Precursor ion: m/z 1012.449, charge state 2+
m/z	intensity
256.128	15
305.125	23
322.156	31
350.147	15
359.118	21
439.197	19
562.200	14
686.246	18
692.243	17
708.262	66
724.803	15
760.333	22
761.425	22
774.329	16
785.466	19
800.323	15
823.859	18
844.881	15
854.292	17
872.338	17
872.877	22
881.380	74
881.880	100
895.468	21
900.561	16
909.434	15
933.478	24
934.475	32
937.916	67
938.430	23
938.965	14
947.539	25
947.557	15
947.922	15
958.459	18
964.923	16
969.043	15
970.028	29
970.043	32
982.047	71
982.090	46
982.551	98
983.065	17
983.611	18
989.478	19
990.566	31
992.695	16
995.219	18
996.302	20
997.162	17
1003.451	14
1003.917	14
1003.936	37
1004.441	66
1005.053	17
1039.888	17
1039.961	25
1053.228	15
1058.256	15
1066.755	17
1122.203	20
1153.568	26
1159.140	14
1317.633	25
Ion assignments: y8 at 933.478 | y10 +GY at 1153.568 | b2 +WY at 350.147 | b5 +DNE at 708.262 | b11^2 at 724.803 | b12^2 +V at 774.329 | b13^2 +V at 823.859 | b14^2 +D at 881.380 | b15^2 +L at 937.916 | b4-NH3 at 562.200 | b6-NH3 at 854.292 | b14-NH3^2 at 872.877 | a2 at 322.156 | prec-H2O^2 at 1003.451 | prec-NH3^2 at 1003.936 | internal DNE at 359.118 | b14^2 13C at 881.880 | prec-NH3^2 13C at 1004.441
Top candidate: WYDNEYGYSNRVVDLM [0.99]
Calculated monoisotopic mass: 2022.8782 Da; Explained intensity: 38%; Backbone bonds with an ion: 9 of 15; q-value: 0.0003; Neutral mass: 2022.883 Da

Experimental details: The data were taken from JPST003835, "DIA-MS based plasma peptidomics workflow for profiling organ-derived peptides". Taxon: Mus musculus. Conditions of this sample: material: muscle; extract: endogenous peptide extract. No digest: the peptides were measured without adding a protease. Instrument of acquisition: timsTOF HT.